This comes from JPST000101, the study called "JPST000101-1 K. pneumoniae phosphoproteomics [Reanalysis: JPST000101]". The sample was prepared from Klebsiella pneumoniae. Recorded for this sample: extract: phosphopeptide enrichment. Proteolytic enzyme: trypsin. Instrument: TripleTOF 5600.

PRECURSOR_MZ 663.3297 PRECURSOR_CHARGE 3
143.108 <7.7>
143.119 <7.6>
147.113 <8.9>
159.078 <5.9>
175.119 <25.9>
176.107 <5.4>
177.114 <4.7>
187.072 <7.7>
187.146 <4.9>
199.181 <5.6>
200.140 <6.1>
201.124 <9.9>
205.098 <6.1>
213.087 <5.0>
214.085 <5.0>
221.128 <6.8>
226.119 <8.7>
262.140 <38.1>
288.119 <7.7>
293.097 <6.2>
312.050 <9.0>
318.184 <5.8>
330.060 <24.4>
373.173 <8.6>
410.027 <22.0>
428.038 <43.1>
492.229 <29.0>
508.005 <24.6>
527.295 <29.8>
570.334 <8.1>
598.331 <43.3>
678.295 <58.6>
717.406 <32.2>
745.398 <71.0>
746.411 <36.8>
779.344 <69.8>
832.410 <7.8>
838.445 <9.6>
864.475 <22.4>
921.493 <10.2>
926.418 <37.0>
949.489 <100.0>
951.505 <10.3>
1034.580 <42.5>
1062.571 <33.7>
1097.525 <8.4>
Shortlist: {"RIQEAFFGLFTGETEDK": "99%"}
Modifications: none
Chemical formula: C90H134N22O29
Theoretical neutral mass: 1986.9687 Da
Error: -0.7 ppm
Intensity explained: 67%
Bonds covered: 10 of 16
Neutral mass: 1986.967 Da
Ions assigned:
147.113 y1+
159.078 internal-TG
187.072 internal-GE
205.098 internal-FG
262.140 y2+
288.119 internal-TGE
318.184 internal-FGL
373.173 y3-H2O+
492.229 y4+
527.295 b4+
570.334 a5+
598.331 b5+
678.295 y6+
717.406 a6+
745.398 b6+
779.344 y7+
921.493 a8+
926.418 y8+
949.489 b8+
1034.580 a9+
1062.571 b9+